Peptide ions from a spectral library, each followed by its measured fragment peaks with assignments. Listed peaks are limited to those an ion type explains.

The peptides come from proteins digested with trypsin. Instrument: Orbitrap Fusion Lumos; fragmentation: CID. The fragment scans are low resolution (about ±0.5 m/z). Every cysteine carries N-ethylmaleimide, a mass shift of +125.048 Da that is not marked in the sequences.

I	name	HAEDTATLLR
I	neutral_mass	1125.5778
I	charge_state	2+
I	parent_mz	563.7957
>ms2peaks
> 989.5;5610 [y9]
> 952.5;653 [b9]
> 919.5;446 [y8 13C]
> 918.3;9999 [y8]
> 900.4;493 [y8-H2O]
> 789.2;3015 [y7]
> 674.2;3803 [y6]
> 573.1;1059 [y5]
> 554.7;8793 [precursor-H2O++]
> 502.2;515 [y4]
> 454.3;521 [b4 13C]
> 453.1;1817 [b4]
> 338.2;522 [b3]
> 320.1;1717 [b3-H2O]
> 209.2;3149 [b2]
ID confidence: very strong, 99%

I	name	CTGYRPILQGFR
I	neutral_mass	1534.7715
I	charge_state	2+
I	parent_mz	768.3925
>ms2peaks
> 1361.5;1813 [b11]
> 1157.2;1652 [b9]
> 1029.1;2492 [b8]
> 916.1;2790 [b7]
> 830.3;9999 [y7]
> 759.1;3818 [precursor-H2O++]
> 706.2;3854 [b5]
> 620.3;1784 [y5]
> 379.2;1218 [y3]
ID confidence: very strong, 98%

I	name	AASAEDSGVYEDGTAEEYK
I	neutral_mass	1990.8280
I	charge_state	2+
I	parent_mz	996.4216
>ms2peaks
> 1845.7;624 [b18]
> 1827.6;193 [b18-H2O]
> 1691.7;532 [y15]
> 1682.7;715 [b17]
> 1664.6;168 [b17-H2O]
> 1562.6;1781 [y14]
> 1553.6;852 [b16]
> 1535.6;242 [b16-H2O]
> 1448.5;173 [y13 13C]
> 1447.6;1760 [y13]
> 1424.5;425 [b15]
> 1406.5;358 [b15-H2O]
> 1360.6;2685 [y12]
> 1353.6;488 [b14]
> 1335.4;243 [b14-H2O]
> 1303.6;1380 [y11]
> 1204.5;9999 [y10]
> 1195.5;1008 [b12]
> 1080.4;882 [b11]
> 1062.4;519 [b11-H2O]
> 1041.4;2934 [y9]
> 1023.4;422 [y9-H2O]
> 951.3;4738 [b10]
> 933.2;703 [b10-H2O]
> 925.3;832 [y17++]
> 912.3;2118 [y8]
> 881.8;429 [y16++]
> 797.2;1802 [y7]
> 788.1;2512 [b9]
> 770.2;1703 [b9-H2O]
> 740.2;347 [y6]
> 671.2;282 [b8-H2O]
> 614.1;280 [b7-H2O]
> 568.1;805 [y4]
> 545.1;441 [b6]
> 527.2;195 [b6-H2O]
> 439.2;450 [y3]
> 430.2;298 [b5]
> 310.1;217 [y2]
ID confidence: very strong, 99%

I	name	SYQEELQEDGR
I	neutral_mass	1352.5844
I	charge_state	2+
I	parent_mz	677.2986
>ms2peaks
> 975.3;3117 [y8]
> 878.2;2213 [b7]
> 846.3;1955 [y7]
> 750.2;1903 [b6]
> 717.2;2110 [y6]
> 668.2;9999 [precursor-H2O++]
> 637.0;1230 [b5]
> 604.1;3966 [y5]
> 552.1;5746 [y9++]
> 543.2;2416 [y9-H2O++]
> 508.1;1307 [b4]
> 491.0;1740 [b4-NH3]
> 476.1;4293 [y4]
> 362.1;2219 [b3-NH3]
> 347.0;1407 [y3]
ID confidence: very strong, 99%

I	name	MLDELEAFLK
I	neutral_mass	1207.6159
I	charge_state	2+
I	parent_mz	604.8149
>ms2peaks
> 1077.3;1405 [y9]
> 1062.4;976 [b9]
> 964.3;9999 [y8]
> 949.1;933 [b8]
> 849.4;2121 [y7]
> 721.6;1228 [y6 13C]
> 720.5;2666 [y6]
> 713.1;570 [b6-H2O]
> 595.6;3921 [precursor-H2O++]
> 589.3;631 [y5-H2O]
> 584.2;767 [b5-H2O]
> 489.0;860 [b4]
> 478.1;1708 [y4]
> 471.1;601 [b4-H2O]
> 407.2;1171 [y3]
> 245.1;1639 [b2]
> 217.1;1704 [a2]
ID confidence: very strong, 99%

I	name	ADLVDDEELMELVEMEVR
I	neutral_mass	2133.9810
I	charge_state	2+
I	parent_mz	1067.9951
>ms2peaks
> 1960.8;1617 [b17]
> 1732.7;2069 [b15]
> 1601.6;1161 [b14]
> 1472.5;5512 [b13]
> 1260.4;1238 [b11]
> 1248.4;3361 [y10]
> 1135.2;1390 [y9]
> 1004.2;4680 [y8]
> 1000.2;2614 [b9]
> 982.3;1122 [b9-H2O]
> 887.3;1603 [b8]
> 875.1;5541 [y7]
> 762.1;4277 [y6]
> 663.1;9999 [y5]
> 534.0;1639 [y4]
ID confidence: very strong, 99%